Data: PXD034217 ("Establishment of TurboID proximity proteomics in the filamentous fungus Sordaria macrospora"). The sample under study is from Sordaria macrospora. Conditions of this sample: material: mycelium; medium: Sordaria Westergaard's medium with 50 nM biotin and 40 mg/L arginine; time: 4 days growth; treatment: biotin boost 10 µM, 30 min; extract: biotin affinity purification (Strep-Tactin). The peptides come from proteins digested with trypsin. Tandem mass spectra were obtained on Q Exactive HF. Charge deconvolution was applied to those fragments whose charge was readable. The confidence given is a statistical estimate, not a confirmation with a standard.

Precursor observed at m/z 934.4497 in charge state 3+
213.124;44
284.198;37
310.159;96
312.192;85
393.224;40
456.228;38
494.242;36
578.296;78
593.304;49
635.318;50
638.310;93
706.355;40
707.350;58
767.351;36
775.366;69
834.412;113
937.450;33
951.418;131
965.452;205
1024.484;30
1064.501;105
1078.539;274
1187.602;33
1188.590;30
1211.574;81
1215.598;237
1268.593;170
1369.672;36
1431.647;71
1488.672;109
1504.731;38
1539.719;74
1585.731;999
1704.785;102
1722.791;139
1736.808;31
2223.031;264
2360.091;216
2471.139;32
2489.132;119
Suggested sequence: IAVEHGAQMIHPGYGFLSE[Carbamidomethyl]NAEFAR [0.35]; or other [0.65]
Peak labels: b3 = 284.198, y3 = 393.224, y5 = 593.304, y6 = 707.350, b9 = 937.450, b11 = 1187.602, b14 = 1504.731